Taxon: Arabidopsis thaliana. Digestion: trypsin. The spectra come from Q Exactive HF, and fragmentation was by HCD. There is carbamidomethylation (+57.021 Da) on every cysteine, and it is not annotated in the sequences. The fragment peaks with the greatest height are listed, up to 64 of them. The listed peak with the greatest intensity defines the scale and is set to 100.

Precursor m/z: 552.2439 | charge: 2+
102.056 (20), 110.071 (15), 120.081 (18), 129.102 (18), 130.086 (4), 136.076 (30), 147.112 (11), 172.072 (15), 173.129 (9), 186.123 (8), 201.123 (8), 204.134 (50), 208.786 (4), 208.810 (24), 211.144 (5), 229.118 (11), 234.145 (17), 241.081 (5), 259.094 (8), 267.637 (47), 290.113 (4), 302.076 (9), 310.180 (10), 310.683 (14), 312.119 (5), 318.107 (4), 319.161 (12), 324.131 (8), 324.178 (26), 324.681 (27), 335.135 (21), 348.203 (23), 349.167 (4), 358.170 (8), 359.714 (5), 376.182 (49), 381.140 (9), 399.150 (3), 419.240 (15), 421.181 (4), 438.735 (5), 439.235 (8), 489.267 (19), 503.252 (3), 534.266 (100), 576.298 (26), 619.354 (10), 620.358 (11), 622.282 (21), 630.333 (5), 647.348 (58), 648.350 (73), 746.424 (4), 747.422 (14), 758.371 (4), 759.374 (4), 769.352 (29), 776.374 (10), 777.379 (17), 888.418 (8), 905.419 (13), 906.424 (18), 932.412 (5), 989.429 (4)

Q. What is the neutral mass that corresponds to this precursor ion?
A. The neutral mass is 1102.473 Da, from (m/z − 1.00728) × 2.

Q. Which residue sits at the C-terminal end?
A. Lysine [K].

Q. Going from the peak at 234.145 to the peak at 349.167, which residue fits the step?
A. Taking the difference yields 115.022, in agreement with aspartate (D), residue mass 115.027.

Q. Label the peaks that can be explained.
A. 147.112 [y1+], 234.145 [y2+], 349.167 [y3+], 622.282 [y5+], 769.352 [y6+], 932.412 [y7+], 989.429 [y8+], 172.072 [b2+], 335.135 [b3+], 129.102 [y1-H2O+], 130.086 [y1-NH3+], 318.107 [b3-NH3+], 120.081 [imm. F], 136.076 [imm. Y]

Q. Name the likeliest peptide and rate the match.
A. NGYFSWDSK
P(correct): 0.99

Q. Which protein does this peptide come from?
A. ABC transporter C family member 1 (ABCC1, Q9C8G9), residues 618 to 626 (not unique: other genes encoding it, 14).

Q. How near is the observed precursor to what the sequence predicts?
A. The calculated m/z is 552.2433, so the error is +1.2 ppm.